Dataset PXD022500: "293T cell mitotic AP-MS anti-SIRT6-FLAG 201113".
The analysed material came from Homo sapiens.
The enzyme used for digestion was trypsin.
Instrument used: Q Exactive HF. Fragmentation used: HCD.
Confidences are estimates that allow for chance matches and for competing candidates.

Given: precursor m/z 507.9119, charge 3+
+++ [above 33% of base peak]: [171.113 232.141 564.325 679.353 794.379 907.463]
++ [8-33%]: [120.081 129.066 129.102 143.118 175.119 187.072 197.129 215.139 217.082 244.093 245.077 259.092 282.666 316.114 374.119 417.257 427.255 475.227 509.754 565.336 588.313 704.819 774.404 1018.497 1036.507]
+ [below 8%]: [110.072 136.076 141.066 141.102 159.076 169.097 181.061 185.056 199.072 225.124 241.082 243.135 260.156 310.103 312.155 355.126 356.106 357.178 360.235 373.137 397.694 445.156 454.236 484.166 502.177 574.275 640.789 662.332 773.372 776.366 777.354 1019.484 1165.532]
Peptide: IGADEEIDDFK(cam)GR
Assignment confidence: more likely than not, 75%
Observed mass: 1520.714 Da
Matched peaks: 175.12 y1, 232.14 y2, 417.26 y3, 564.33 y4, 282.67 y4^2+, 679.35 y5, 794.38 y6, 397.69 y6^2+, 907.46 y7, 454.24 y7^2+, 1036.51 y8, 640.79 y10^2+, 704.82 y12^2+, 171.11 b2, 357.18 b4, 662.33 y5-NH3, 776.37 y6-H2O, 777.35 y6-NH3, 1018.50 y8-H2O, 1019.48 y8-NH3, 509.75 y8-H2O^2+, 574.28 y9-H2O^2+, 143.12 a2, 129.07 GA internal, 159.08 AD-CO internal, 187.07 AD internal, 215.14 EI-CO internal, 217.08 DE-CO internal, 225.12 EI-H2O internal, 241.08 EE-H2O internal, 243.14 EI internal, 244.09 GAD internal, 245.08 DE internal, 259.09 EE internal, 316.11 ADE internal, 356.11 DEE-H2O internal, 373.14 GADE internal, 374.12 DEE internal, 445.16 ADEE internal, 120.08 imm F